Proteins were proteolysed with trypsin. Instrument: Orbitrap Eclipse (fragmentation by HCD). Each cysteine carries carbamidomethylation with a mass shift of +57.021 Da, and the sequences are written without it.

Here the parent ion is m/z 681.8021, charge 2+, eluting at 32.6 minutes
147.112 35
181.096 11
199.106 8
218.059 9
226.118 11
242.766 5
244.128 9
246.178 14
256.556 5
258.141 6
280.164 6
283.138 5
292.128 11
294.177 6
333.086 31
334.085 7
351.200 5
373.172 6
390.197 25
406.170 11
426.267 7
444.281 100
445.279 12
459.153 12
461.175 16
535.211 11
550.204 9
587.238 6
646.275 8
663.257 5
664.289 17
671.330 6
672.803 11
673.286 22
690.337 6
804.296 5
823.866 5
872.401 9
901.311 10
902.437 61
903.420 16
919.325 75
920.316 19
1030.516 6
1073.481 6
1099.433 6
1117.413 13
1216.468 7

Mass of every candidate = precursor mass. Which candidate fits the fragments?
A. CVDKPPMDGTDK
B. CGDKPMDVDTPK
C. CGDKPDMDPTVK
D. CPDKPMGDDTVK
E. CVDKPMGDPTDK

CGDKPDMDPTVK, candidate C. Matches among the b and y ions: 1 for A, 7 for B, 12 for C, 3 for D and 1 for E.

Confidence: 99%
Fragment assignments:
147.11 → y(1)+
181.10 → int. PT-H2O
199.11 → int. PT
218.06 → b(2)+
244.13 → int. DK
246.18 → y(2)+
333.09 → b(3)+
426.27 → y(4)-H2O+
444.28 → y(4)+
459.15 → int. PDMD
461.18 → b(4)+
550.20 → b(10)-H2O++
672.80 → p-H2O++
673.29 → p-NH3++
690.34 → y(6)+
804.30 → b(7)+
901.31 → b(8)-H2O+
902.44 → y(8)+
919.33 → b(8)+
1030.52 → y(9)+
1099.43 → b(10)-H2O+
1117.41 → b(10)+
1216.47 → b(11)+